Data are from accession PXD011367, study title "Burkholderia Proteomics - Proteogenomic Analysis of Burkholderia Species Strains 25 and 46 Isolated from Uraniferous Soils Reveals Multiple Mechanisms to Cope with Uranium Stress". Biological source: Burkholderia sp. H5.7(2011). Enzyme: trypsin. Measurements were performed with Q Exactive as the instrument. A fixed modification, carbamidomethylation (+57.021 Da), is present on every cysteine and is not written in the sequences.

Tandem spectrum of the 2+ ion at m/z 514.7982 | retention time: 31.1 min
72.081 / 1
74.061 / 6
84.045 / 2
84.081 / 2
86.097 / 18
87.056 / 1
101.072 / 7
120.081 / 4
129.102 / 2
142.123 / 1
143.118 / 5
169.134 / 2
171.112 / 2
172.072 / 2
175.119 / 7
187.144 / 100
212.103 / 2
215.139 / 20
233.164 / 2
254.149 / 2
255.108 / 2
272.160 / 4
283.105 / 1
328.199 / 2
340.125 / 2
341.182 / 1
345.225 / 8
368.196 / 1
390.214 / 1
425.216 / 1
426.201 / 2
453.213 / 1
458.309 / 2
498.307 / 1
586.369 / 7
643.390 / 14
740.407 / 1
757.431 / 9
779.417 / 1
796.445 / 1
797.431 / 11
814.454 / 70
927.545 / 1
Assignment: TLGNGAGIGLR - 0.99
Modified residues: none
Error: +4.3 ppm
Cleavages seen: 8 of 10
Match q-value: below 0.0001
Order taken from the database: A6-G7, G9-L10
Labelled peaks: 187.144 a2; 814.454 y9; 215.139 b2; 86.097 Imm-L/I; 643.390 y7; 797.431 y9-NH3; 757.431 y8; 345.225 y3; 175.119 y1; 586.369 y6; 74.061 a1; 143.118 internal LG-CO; 272.160 b3; 458.309 y4; 172.072 internal GN; 254.149 b3-H2O; 171.112 internal LG; 328.199 y3-NH3; 426.201 b5-NH3; 740.407 y8-NH3; 425.216 b5-H2O; 927.545 y10; 498.307 y5-NH3; 87.056 Imm-N; 368.196 b4-H2O